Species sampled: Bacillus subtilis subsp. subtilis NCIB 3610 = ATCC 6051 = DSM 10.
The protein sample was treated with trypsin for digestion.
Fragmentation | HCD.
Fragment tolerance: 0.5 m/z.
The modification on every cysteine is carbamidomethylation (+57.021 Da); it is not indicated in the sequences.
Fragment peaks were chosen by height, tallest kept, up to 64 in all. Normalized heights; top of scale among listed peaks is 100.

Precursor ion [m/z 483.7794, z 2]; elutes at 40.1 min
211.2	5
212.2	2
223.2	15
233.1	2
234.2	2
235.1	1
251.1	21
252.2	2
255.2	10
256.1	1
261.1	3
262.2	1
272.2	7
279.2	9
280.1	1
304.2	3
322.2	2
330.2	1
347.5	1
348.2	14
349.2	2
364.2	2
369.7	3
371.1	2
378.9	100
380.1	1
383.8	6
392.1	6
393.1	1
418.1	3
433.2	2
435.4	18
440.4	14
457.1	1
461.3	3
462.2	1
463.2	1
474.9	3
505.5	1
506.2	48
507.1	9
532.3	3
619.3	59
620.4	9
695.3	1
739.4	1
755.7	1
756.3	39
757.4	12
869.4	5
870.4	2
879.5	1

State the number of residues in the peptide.
Residues: 8.

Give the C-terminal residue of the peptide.
That is arginine (R).

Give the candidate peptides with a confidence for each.
PIHLAYPR (99%)

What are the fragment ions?
211.2: b(2); 255.2: y(2)-NH3; 272.2: y(2); 348.2: b(3); 378.9: y(6)²⁺; 418.1: y(3)-NH3; 435.4: y(3) or y(7)²⁺; 461.3: b(4); 462.2: b(4) iso1; 474.9: prec-H2O²⁺; 506.2: y(4); 507.1: y(4) iso1; 532.3: b(5); 619.3: y(5); 620.4: y(5) iso1; 756.3: y(6); 757.4: y(6) iso1; 869.4: y(7); 870.4: y(7) iso1

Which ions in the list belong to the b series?
b2, b3, b4 and b5.